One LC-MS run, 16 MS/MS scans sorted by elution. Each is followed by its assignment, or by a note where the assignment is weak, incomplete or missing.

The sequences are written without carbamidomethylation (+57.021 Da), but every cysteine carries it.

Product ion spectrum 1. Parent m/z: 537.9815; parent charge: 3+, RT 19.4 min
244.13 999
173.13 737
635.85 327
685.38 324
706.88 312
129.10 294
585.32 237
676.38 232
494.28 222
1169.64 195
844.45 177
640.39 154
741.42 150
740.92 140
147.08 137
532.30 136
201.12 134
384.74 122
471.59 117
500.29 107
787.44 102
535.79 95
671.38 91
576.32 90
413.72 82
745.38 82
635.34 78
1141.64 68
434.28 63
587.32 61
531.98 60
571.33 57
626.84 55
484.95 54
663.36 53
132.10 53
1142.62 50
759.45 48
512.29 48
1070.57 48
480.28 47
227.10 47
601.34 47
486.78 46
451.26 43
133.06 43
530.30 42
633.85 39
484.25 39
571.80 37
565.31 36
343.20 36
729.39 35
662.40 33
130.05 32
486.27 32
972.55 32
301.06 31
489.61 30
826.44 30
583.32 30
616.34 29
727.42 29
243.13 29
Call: VGRAQKKVERQAEL (confidence 90%)
Elemental formula: C68H122N24O21; Precursor error: +0.6 ppm; Matched intensity: 26%; Backbone bonds with an ion: 6 of 13
Assigned peaks: a2 = 129.10; y1 = 132.10; y2-H2O = 243.13; b7++ = 384.74; y7-H2O++ = 413.72; b8++ = 434.28; y8++ = 486.78; b5-H2O = 494.28; b5 = 512.29; p-H2O+++ = 531.98; p-NH3+++ = 532.30; y5 = 616.34; b6 = 640.39; b13++ = 740.92; b13++ iso1 = 741.42; y6 = 745.38; y7-H2O = 826.44; y7 = 844.45; y8 = 972.55

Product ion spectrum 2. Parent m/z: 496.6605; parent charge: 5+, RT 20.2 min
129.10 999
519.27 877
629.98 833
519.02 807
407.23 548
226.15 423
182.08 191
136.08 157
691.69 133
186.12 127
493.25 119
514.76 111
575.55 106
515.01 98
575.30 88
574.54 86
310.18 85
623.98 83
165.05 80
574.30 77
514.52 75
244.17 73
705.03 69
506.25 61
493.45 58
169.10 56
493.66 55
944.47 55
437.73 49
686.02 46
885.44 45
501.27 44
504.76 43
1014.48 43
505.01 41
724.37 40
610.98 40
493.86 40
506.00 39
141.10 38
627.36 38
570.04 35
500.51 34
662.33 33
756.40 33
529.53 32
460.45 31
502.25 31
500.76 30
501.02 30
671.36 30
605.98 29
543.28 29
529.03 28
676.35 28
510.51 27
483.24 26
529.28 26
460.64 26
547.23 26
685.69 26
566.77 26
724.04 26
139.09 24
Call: GKGSMRDKAKEEELRKGGDPKY (confidence 60%)
Assigned peaks: immonium Y = 136.08; b2-NH3 = 169.10; y1 = 182.08; b2 = 186.12; y2 = 310.18; y3 = 407.23; p-NH3^5 = 493.25; p-NH3^5 iso1 = 493.45; b19+++ = 691.69; b20+++ = 724.04; b20+++ iso1 = 724.37

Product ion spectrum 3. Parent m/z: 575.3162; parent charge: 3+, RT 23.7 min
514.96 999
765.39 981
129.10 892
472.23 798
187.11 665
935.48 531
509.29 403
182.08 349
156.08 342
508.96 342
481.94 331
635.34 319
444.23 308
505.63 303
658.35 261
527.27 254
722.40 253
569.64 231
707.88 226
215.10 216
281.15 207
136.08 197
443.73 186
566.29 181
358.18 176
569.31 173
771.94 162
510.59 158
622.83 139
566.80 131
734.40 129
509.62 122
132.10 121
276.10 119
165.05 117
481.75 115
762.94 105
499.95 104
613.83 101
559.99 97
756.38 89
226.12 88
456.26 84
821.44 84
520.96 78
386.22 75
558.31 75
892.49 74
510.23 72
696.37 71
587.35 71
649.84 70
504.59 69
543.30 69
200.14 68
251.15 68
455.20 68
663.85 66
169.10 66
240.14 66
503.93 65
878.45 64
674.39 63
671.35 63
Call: SDRAKSQTEKLAKVY (confidence 90%)
Elemental formula: C74H126N22O25; Precursor error: +0.2 ppm; Matched intensity: 18%; Backbone bonds with an ion: 5 of 14; Protein: Protein FAM98A (FAM98A, Q8NCA5); Species: Homo sapiens
Assigned peaks: immonium Y = 136.08; y1 = 182.08; y2 = 281.15; b10++ = 566.29; p-H2O+++ = 569.31; p-NH3+++ = 569.64; b11-H2O++ = 613.83; b11++ = 622.83; b12-NH3++ = 649.84; b12++ = 658.35; y12-H2O++ = 674.39; b13++ = 722.40; b14-H2O++ = 762.94; b14++ = 771.94

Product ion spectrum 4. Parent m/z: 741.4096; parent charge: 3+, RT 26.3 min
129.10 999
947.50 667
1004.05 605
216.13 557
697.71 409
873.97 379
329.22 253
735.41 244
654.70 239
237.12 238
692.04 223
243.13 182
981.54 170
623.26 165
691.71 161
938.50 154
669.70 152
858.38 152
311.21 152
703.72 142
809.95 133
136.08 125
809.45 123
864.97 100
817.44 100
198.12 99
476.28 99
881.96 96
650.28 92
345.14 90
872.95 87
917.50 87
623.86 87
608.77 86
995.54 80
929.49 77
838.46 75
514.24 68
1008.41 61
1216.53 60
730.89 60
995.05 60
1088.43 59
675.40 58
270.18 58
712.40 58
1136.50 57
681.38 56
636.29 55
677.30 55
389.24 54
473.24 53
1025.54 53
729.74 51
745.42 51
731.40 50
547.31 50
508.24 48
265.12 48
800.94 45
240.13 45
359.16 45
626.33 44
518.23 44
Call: SKIFEQKDRLSQSKASKEL (confidence 99%)
Elemental formula: C96H164N28O32; Precursor error: +0.1 ppm; Matched intensity: 51%; Backbone bonds with an ion: 13 of 18; Protein: Eukaryotic translation initiation factor 3 subunit B (EIF3B, P55884); Species: Homo sapiens
Assigned peaks: b2-H2O = 198.12; b2 = 216.13; y2-H2O = 243.13; b3-H2O = 311.21; b3 = 329.22; y3 = 389.24; y5 = 547.31; y11++ = 623.86; y17+++ = 669.70; y6 = 675.40; y12++ = 681.38; y18+++ = 712.40; b12++ = 730.89; p-H2O+++ = 735.41; y13++ = 745.42; y14-NH3++ = 800.94; y14++ = 809.45; y14++ iso1 = 809.95; b14++ = 838.46; b15-H2O++ = 864.97; b15++ = 873.97; b16++ = 917.50; y16-H2O++ = 938.50; y16++ = 947.50; b17++ = 981.54; y17-H2O++ = 995.05; y17-NH3++ = 995.54; y17++ = 1004.05

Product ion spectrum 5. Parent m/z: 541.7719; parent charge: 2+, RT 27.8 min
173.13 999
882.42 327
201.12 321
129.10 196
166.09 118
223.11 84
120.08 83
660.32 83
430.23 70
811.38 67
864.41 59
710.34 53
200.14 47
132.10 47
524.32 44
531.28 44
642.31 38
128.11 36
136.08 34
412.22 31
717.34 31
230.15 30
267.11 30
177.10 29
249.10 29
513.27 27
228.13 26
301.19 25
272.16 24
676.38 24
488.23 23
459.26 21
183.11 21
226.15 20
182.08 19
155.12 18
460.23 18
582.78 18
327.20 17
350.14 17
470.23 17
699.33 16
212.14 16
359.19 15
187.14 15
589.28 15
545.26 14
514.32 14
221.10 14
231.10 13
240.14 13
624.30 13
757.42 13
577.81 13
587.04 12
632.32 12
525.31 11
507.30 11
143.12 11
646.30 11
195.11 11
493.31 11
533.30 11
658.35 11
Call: TVATKETEGF (confidence 99%)
Elemental formula: C47H75N11O18; Precursor error: +0.1 ppm; Matched intensity: 66%; Backbone bonds with an ion: 5 of 9; Protein: Procollagen-lysine,2-oxoglutarate 5-dioxygenase 1 (PLOD1, Q02809); Species: Homo sapiens
Assigned peaks: immonium F = 120.08; y1 = 166.09; a2 = 173.13; b2-H2O = 183.11; b2 = 201.12; internal TK-H2O = 212.14; y2 = 223.11; internal TK = 230.15; internal ET = 231.10; b3 = 272.16; internal ATK = 301.19; internal TKE = 359.19; internal ATKE = 430.23; internal KETE = 488.23; y6 = 710.34; y7 = 811.38; y8-H2O = 864.41; y8 = 882.42

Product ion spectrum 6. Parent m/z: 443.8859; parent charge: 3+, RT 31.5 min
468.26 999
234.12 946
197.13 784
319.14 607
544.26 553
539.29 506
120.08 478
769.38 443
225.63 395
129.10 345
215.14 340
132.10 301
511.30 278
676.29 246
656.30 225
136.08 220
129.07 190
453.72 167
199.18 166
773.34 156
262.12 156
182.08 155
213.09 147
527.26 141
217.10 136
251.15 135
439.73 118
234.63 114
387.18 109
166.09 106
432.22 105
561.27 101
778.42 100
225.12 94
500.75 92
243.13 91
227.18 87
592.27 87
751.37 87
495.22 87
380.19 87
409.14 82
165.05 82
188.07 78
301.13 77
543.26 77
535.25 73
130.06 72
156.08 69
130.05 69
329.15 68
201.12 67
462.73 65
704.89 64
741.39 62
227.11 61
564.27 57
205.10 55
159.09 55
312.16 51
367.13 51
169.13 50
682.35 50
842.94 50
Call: EISRAPDELHY (confidence 99%)
Elemental formula: C58H88N16O20; Precursor error: -0.2 ppm; Matched intensity: 49%; Backbone bonds with an ion: 8 of 10; Protein: Dolichyl-diphosphooligosaccharide--protein glycosyltransferase subunit 1 (RPN1, P04843); Species: Homo sapiens
Assigned peaks: immonium Y = 136.08; y1 = 182.08; internal IS = 201.12; internal PD = 213.09; a2 = 215.14; b2-H2O = 225.12; b4-H2O++ = 234.63; b2 = 243.13; internal LH = 251.15; y2-H2O = 301.13; b3-H2O = 312.16; y2 = 319.14; internal ELH = 380.19; y6++ = 387.18; y3 = 432.22; b4-H2O = 468.26; internal DELH = 495.22; y8++ = 500.75; y9-H2O++ = 535.25; b5-H2O = 539.29; y4-H2O = 543.26; y9++ = 544.26; y4 = 561.27; internal PDELH = 592.27; y5 = 676.29; a7 = 741.39; b7-H2O = 751.37; b7 = 769.38; y6 = 773.34

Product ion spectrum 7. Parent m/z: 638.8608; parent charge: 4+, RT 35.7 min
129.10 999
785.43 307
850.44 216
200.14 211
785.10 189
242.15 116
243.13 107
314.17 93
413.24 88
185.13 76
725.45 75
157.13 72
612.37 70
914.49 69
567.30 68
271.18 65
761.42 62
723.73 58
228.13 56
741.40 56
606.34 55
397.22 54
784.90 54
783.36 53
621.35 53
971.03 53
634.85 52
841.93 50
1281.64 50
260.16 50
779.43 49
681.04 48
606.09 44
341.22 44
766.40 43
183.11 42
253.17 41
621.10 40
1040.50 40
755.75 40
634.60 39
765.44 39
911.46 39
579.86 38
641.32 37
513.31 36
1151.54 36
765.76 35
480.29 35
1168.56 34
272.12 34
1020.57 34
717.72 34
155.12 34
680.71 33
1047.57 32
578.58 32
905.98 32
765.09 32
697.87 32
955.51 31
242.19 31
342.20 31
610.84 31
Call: AKALEVIKPAHILQEKEEQHQL (confidence 99%)
Elemental formula: C114H190N32O34; Precursor error: +0.7 ppm; Matched intensity: 65%; Backbone bonds with an ion: 17 of 21; Protein: Eukaryotic translation initiation factor 3 subunit A (EIF3A, Q14152); Species: Homo sapiens
Assigned peaks: internal AL-CO = 157.13; b2-NH3 = 183.11; internal AL = 185.13; b2 = 200.14; y2-H2O = 242.15; internal IK = 242.19; y2-NH3 = 243.13; b3-H2O = 253.17; y2 = 260.16; b3 = 271.18; internal ALE = 314.17; b10+++ = 341.22; internal LEV = 342.20; y3 = 397.22; internal ALEV = 413.24; b5 = 513.31; y14+++ = 567.30; b11++ = 579.86; b6 = 612.37; y21++++ = 621.10; y21++++ iso1 = 621.35; p-NH3++++ = 634.60; p-NH3++++ iso1 = 634.85; y10++ = 641.32; y17+++ = 680.71; y17+++ iso1 = 681.04; y11++ = 697.87; y18+++ = 723.73; b7 = 725.45; y19+++ = 761.42; b20+++ = 765.09; y12++ = 766.40; y6 = 783.36; y20+++ = 785.10; y20+++ iso1 = 785.43; y14-NH3++ = 841.93; y14++ = 850.44; y15-NH3++ = 905.98; y7 = 911.46; y15++ = 914.49; y16++ = 971.03; y17++ = 1020.57; y8 = 1040.50; y9-NH3 = 1151.54; y9 = 1168.56; y10 = 1281.64

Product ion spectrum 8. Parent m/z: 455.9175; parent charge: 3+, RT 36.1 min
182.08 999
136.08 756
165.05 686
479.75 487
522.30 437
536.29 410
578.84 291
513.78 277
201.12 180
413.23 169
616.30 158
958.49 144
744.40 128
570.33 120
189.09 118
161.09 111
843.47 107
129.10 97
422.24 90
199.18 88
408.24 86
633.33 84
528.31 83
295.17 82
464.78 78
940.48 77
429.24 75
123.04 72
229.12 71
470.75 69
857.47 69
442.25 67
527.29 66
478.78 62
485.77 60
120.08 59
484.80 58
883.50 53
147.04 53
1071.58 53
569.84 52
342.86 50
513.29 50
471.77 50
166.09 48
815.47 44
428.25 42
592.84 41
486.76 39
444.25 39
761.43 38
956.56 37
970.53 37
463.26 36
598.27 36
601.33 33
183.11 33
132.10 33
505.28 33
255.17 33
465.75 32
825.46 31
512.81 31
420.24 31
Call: TSVRGDKVDILY (confidence 99%)
Elemental formula: C60H100N16O20; Precursor error: +0.5 ppm; Matched intensity: 54%; Backbone bonds with an ion: 8 of 11; Protein: FACT complex subunit SPT16 (SUPT16H, Q9Y5B9); Species: Homo sapiens
Assigned peaks: immonium Y = 136.08; a2 = 161.09; y1 = 182.08; b2 = 189.09; internal DI-CO = 201.12; internal DI = 229.12; y2 = 295.17; b8-H2O++ = 413.23; b8++ = 422.24; b4 = 444.25; b9-H2O++ = 470.75; b9++ = 479.75; b10-H2O++ = 527.29; b10++ = 536.29; b11++ = 592.84; b6 = 616.30; b7 = 744.40; a8 = 815.47; b8-H2O = 825.46; b8 = 843.47; b9-H2O = 940.48; b9 = 958.49; b10 = 1071.58

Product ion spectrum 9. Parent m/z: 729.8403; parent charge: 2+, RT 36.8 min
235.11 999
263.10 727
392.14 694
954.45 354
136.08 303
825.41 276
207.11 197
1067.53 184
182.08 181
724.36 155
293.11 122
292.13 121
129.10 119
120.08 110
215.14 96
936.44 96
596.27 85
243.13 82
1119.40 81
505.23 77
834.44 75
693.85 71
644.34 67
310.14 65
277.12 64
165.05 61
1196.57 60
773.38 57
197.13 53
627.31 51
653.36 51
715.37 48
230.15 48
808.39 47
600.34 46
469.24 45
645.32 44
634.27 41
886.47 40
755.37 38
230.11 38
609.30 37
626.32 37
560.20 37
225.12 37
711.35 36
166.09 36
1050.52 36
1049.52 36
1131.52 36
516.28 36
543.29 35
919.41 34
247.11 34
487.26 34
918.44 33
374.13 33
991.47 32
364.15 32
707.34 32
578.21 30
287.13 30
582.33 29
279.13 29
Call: DFEIETKQGTQY (confidence 99%)
Elemental formula: C64H95N15O24; Precursor error: -1.0 ppm; Matched intensity: 77%; Backbone bonds with an ion: 9 of 11; Protein: FACT complex subunit SSRP1 (SSRP1, Q08945); Species: Homo sapiens
Assigned peaks: immonium F = 120.08; immonium Y = 136.08; y1 = 182.08; internal EI-CO = 215.14; internal EI-H2O = 225.12; internal TQ = 230.11; internal TK = 230.15; a2 = 235.11; internal EI = 243.13; b2 = 263.10; internal FE = 277.12; internal QGT = 287.13; y2-H2O = 292.13; y2-NH3 = 293.11; y2 = 310.14; a3 = 364.15; b3-H2O = 374.13; b3 = 392.14; b4 = 505.23; y5 = 596.27; b5 = 634.27; y6-NH3 = 707.34; y6 = 724.36; y7-NH3 = 808.39; y7 = 825.41; y8-H2O = 936.44; y8 = 954.45; b8 = 991.47; y9-H2O = 1049.52; y9-H2O iso1 = 1050.52; y9 = 1067.53; b10-H2O = 1131.52; y10 = 1196.57

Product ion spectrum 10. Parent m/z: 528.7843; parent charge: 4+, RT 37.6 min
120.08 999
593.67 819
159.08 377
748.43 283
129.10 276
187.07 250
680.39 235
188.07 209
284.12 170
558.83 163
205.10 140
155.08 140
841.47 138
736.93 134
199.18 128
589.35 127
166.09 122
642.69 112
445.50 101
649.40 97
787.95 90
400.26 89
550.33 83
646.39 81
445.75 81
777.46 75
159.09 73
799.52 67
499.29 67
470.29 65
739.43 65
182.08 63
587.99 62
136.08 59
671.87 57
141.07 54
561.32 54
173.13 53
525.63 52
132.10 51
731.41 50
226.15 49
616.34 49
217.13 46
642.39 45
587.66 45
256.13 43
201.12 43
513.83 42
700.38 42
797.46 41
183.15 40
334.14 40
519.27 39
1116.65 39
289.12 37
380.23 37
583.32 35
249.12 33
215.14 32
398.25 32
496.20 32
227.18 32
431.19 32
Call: DAFPGEPDKELNPKKKIW (confidence 90%)
Elemental formula: C98H150N24O28; Precursor error: +1.4 ppm; Matched intensity: 58%; Backbone bonds with an ion: 8 of 17; Protein: Aminoacyl tRNA synthase complex-interacting multifunctional protein 1 (AIMP1, Q12904); Species: Homo sapiens
Assigned peaks: immonium F = 120.08; internal PG = 155.08; a2 = 159.08; immonium W = 159.09; b2 = 187.07; y1 = 205.10; internal PK = 226.15; internal PGE = 284.12; b3 = 334.14; y6++ = 400.26; b4 = 431.19; y15++++ = 445.50; y15++++ iso1 = 445.75; internal PGEPD = 496.20; y12+++ = 499.29; y8++ = 513.83; y14+++ = 561.32; y15+++ = 593.67; y10++ = 642.39; y16+++ = 642.69; y12-H2O++ = 739.43; y12++ = 748.43; y6 = 799.52; y14++ = 841.47

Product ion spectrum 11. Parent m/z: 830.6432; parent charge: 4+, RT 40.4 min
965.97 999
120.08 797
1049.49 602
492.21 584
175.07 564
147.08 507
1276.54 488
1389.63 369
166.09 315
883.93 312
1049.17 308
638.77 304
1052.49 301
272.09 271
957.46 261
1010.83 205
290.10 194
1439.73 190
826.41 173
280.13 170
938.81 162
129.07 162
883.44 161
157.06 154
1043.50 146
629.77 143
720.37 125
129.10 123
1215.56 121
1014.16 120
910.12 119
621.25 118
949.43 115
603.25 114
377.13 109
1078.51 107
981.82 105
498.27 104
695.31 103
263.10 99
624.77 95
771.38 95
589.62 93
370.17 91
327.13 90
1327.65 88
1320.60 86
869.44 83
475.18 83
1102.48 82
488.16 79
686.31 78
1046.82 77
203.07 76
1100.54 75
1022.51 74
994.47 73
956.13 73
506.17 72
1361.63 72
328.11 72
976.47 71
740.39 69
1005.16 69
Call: SSDSESPRGTGSGALPSGQKLEELKAEEPDNF (confidence 90%)
Elemental formula: C138H219N39O56; Precursor error: -1.5 ppm; Matched intensity: 71%; Backbone bonds with an ion: 13 of 31; Protein: Neugrin (NGRN, Q9NPE2); Species: Homo sapiens
Assigned peaks: immonium F = 120.08; internal GA = 129.07; a2 = 147.08; b2-H2O = 157.06; y1 = 166.09; b2 = 175.07; internal SD = 203.07; y2-NH3 = 263.10; b3-H2O = 272.09; y2 = 280.13; b3 = 290.10; internal PDN = 327.13; internal PSGQ = 370.17; b4 = 377.13; y4-NH3 = 475.18; b5-H2O = 488.16; y4 = 492.21; internal PSGQK = 498.27; b5 = 506.17; b13++ = 603.25; y5 = 621.25; b14-H2O++ = 629.77; b14++ = 638.77; b15-H2O++ = 686.31; b15++ = 695.31; y27+++ = 938.81; y8 = 949.43; y17-NH3++ = 957.46; y17++ = 965.97; y28+++ = 981.82; y29+++ = 1010.83; b30+++ = 1014.16; y18++ = 1022.51; y30+++ = 1049.17; b14 = 1276.54; y11 = 1320.60; a15 = 1361.63; b15 = 1389.63

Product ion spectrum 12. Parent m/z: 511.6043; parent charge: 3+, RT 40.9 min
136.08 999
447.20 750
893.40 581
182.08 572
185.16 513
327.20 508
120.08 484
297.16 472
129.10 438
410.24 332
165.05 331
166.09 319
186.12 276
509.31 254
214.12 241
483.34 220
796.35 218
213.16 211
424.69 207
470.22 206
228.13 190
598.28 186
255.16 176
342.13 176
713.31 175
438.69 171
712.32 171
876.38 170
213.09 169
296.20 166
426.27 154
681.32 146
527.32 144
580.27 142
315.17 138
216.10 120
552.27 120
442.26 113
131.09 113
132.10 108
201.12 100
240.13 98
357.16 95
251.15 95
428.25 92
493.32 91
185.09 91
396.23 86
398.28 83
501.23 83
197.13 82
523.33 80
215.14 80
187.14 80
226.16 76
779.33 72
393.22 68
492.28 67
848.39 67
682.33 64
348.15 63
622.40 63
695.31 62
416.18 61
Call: VINVTLPDEKQNY (confidence 99%)
Elemental formula: C68H109N17O23; Precursor error: +1.9 ppm; Matched intensity: 64%; Backbone bonds with an ion: 9 of 12; Protein: ATP-dependent RNA helicase DDX1 (DDX1, Q92499); Species: Homo sapiens
Assigned peaks: immonium Y = 136.08; y1 = 182.08; internal PD-CO = 185.09; a2 = 185.16; internal NV-CO = 186.12; internal TL-CO = 187.14; internal TL-H2O = 197.13; internal VT = 201.12; internal PD = 213.09; b2 = 213.16; internal NV = 214.12; internal TL = 215.14; internal IN = 228.13; internal NVT-H2O = 297.16; internal NVT = 315.17; b3 = 327.20; internal PDE = 342.13; b4 = 426.27; internal INVT = 428.25; y7-NH3++ = 438.69; y7++ = 447.20; internal PDEK = 470.22; internal DEKQ = 501.23; b5-H2O = 509.31; b5 = 527.32; y4 = 552.27; internal PDEKQ = 598.28; b6-H2O = 622.40; y5 = 681.32; internal PDEKQN = 712.32; y6 = 796.35; y7-NH3 = 876.38; y7 = 893.40

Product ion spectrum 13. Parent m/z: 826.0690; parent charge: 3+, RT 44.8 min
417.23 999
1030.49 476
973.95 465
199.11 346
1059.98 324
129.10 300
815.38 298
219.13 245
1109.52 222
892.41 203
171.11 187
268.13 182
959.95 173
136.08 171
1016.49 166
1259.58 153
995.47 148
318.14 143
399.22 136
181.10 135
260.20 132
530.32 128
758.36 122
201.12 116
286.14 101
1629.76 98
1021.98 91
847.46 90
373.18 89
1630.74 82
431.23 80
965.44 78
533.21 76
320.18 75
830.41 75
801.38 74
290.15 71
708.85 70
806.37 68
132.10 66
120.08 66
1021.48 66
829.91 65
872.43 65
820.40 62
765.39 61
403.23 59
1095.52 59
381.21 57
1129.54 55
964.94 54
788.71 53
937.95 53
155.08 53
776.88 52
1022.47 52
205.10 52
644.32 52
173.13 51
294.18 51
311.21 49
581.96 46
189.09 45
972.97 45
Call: DTRCPKPASQIGCSAPGYLPTSL (confidence 90%)
Elemental formula: C105H170N30O35S2; Precursor error: -1.4 ppm; Matched intensity: 66%; Backbone bonds with an ion: 10 of 22; Protein: Methylosome protein WDR77 (WDR77, Q9BQA1); Species: Homo sapiens
Assigned peaks: y1 = 132.10; immonium Y = 136.08; internal PG = 155.08; internal IG = 171.11; internal PT-H2O = 181.10; a2 = 189.09; internal PT = 199.11; y2-H2O = 201.12; y2 = 219.13; internal PTS-H2O = 268.13; internal PTS = 286.14; internal PGY = 318.14; y3 = 320.18; b3 = 373.18; y4-H2O = 399.22; y4 = 417.23; internal PGYL = 431.23; y5 = 530.32; b4 = 533.21; b6 = 758.36; b15-H2O++ = 806.37; b15++ = 815.38; y8 = 847.46; b17++ = 892.41; b18-H2O++ = 964.94; b18-NH3++ = 965.44; b18++ = 973.95; b9-H2O = 995.47; b19-H2O++ = 1021.48; b19-NH3++ = 1021.98; b19++ = 1030.49; b21++ = 1129.54; b15 = 1629.76

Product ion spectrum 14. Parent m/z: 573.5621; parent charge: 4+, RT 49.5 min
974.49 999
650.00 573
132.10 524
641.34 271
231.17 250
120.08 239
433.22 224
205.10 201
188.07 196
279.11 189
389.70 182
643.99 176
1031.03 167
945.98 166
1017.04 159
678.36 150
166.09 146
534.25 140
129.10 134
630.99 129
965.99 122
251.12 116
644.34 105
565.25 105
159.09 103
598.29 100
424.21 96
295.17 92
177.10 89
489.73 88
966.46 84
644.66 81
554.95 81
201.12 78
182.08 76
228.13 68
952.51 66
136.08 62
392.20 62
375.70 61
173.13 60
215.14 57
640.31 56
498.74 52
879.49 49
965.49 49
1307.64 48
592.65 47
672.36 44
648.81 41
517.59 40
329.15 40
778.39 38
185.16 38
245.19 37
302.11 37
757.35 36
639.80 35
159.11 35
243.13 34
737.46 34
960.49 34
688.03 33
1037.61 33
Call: NRALADHSMAQTPRLIDGIVL (confidence 99%)
Elemental formula: C98H167N31O30S; Precursor error: -1.0 ppm; Matched intensity: 55%; Backbone bonds with an ion: 13 of 20; Protein: Signal recognition particle receptor subunit alpha (SRPRA, P08240); Species: Homo sapiens
Assigned peaks: y1 = 132.10; y2 = 231.17; b7++ = 389.70; b8-H2O++ = 424.21; b8++ = 433.22; b9-H2O++ = 489.73; b9++ = 498.74; b10++ = 534.25; b15+++ = 554.95; b16+++ = 592.65; b11++ = 598.29; b17+++ = 630.99; b12-H2O++ = 639.80; b6 = 641.34; b12++ = 648.81; b18+++ = 650.00; b7 = 778.39; b17++ = 945.98; b18-H2O++ = 965.49; b18-NH3++ = 965.99; b18++ = 974.49; b19++ = 1031.03

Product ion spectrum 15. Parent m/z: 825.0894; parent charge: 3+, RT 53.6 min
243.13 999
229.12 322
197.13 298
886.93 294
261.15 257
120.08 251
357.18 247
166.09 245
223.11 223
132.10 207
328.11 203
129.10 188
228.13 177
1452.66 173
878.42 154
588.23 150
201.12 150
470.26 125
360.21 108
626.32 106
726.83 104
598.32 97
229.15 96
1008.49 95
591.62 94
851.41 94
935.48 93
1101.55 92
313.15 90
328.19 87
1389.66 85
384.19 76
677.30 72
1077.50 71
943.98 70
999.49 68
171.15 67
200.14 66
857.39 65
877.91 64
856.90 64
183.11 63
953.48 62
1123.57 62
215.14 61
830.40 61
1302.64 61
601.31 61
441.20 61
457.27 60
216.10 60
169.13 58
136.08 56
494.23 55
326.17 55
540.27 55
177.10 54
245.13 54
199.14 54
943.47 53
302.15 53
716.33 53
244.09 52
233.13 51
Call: LNELMDSAKVSNSPSQAIEVVEL (confidence 99%)
Elemental formula: C105H177N27O39S; Precursor error: +1.9 ppm; Matched intensity: 56%; Backbone bonds with an ion: 14 of 22; Protein: Small ribosomal subunit protein mS39 (PTCD3, Q96EY7); Species: Homo sapiens
Assigned peaks: y1 = 132.10; internal VV-CO = 171.15; internal VV = 199.14; a2 = 200.14; internal EV-CO = 201.12; internal SQ = 216.10; b2 = 228.13; internal EV = 229.12; y2-H2O = 243.13; internal NE = 244.09; internal LM = 245.13; y2 = 261.15; internal PSQ = 313.15; internal EVV = 328.19; b3 = 357.18; y3 = 360.21; internal PSQA = 384.19; b4 = 470.26; b5 = 601.31; internal PSQAIE = 626.32; b6 = 716.33; b16++ = 851.41; b17-H2O++ = 877.91; b17-NH3++ = 878.42; b17++ = 886.93; b18++ = 943.47; b19-NH3++ = 999.49; b10 = 1101.55; y21++ = 1123.57; b12 = 1302.64; b13 = 1389.66

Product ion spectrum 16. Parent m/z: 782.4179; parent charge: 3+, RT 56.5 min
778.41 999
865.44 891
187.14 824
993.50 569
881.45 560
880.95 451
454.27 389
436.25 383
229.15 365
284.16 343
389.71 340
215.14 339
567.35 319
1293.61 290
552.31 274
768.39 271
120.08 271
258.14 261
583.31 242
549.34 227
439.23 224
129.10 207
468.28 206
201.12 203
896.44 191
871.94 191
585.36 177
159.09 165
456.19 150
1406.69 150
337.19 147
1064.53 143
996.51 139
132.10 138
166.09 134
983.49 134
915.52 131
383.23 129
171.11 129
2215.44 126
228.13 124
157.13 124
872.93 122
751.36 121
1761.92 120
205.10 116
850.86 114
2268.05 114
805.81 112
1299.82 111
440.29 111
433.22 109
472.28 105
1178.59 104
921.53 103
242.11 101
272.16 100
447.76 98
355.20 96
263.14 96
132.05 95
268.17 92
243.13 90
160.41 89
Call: TLSVALPGSILDNAQSPELRTY (confidence 99%)
Elemental formula: C103H169N27O35; Precursor error: +1.9 ppm; Matched intensity: 65%; Backbone bonds with an ion: 12 of 21; Protein: 28S rRNA (uridine-N(3))-methyltransferase (SPOUT1, Q5T280); Species: Homo sapiens
Assigned peaks: internal VA = 171.11; a2 = 187.14; internal LS = 201.12; b2 = 215.14; internal PGS = 242.11; internal SVA = 258.14; internal LPG = 268.17; b3-H2O = 284.16; internal LPGS = 355.20; b4-H2O = 383.23; y6++ = 389.71; y7++ = 433.22; y3 = 439.23; b5-H2O = 454.27; internal PGSIL = 468.28; b5 = 472.28; y4 = 552.31; b6-H2O = 567.35; internal PGSILD = 583.31; b6 = 585.36; y6 = 778.41; y7 = 865.44; y16-H2O++ = 871.94; y16++ = 880.95; y16++ iso1 = 881.45; b10-H2O = 921.53; y8 = 993.50; y9 = 1064.53; y10 = 1178.59; y11 = 1293.61; y12 = 1406.69

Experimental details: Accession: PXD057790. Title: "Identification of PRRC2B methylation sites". The biological material was derived from Homo sapiens. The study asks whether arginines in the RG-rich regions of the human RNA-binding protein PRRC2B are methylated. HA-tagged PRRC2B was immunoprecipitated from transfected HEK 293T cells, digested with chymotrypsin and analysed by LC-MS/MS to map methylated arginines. Enzyme used for proteolysis: chymotrypsin. Instrument: Q Exactive (fragmentation by HCD).